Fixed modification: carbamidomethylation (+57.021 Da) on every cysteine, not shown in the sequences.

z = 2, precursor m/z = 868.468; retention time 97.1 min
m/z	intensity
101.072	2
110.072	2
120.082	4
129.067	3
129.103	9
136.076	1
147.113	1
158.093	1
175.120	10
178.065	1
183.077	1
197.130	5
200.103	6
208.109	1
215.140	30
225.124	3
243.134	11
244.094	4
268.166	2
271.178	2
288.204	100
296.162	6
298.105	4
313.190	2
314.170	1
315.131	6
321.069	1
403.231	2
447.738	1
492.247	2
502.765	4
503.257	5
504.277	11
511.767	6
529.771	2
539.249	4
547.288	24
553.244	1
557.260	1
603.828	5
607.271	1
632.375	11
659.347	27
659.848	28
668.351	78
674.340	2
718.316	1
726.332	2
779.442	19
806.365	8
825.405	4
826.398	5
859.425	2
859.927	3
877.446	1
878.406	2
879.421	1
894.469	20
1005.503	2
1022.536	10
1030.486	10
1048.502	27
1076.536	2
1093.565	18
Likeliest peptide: LMREIAQDFKTDLR (prob. 99%)
Mods: none | Molecular formula: C75H126N22O23S | Monoisotopic mass: 1734.9087 Da | Intensity explained: 81% | Source protein: Histone H3.1t (H3-4, Q16695) | Species: Homo sapiens | Neutral mass: 1734.921 Da | Residues whose order the peaks leave open: L1-R3
Ion assignments:
m/z 101.072: imm(Q)
m/z 120.082: imm(F)
m/z 158.093: y1-NH3
m/z 175.120: y1
m/z 200.103: internal AQ
m/z 215.140: internal EI-CO
m/z 225.124: internal EI-H2O
m/z 243.134: internal EI
m/z 244.094: internal QD
m/z 271.178: y2-NH3
m/z 288.204: y2
m/z 296.162: internal EIA-H2O
m/z 313.190: internal IAQ
m/z 314.170: internal EIA
m/z 315.131: internal AQD
m/z 403.231: y3
m/z 447.738: y7++
m/z 492.247: internal DFKT
m/z 502.765: y8-H2O++
m/z 503.257: y8-NH3++
m/z 504.277: y4
m/z 511.767: y8++
m/z 547.288: y9++
m/z 603.828: y10++
m/z 632.375: y5
m/z 659.347: y11-H2O++
m/z 659.848: y11-H2O++ isotope
m/z 668.351: y11++
m/z 779.442: y6
m/z 877.446: y7-NH3
m/z 894.469: y7
m/z 1005.503: y8-NH3
m/z 1022.536: y8
m/z 1076.536: y9-NH3
m/z 1093.565: y9

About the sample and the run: Sample organism: Homo sapiens. Sample details: material: cell line; strain: IOSE397. Peptides were produced with trypsin as the protease. Fragmentation was done with HCD.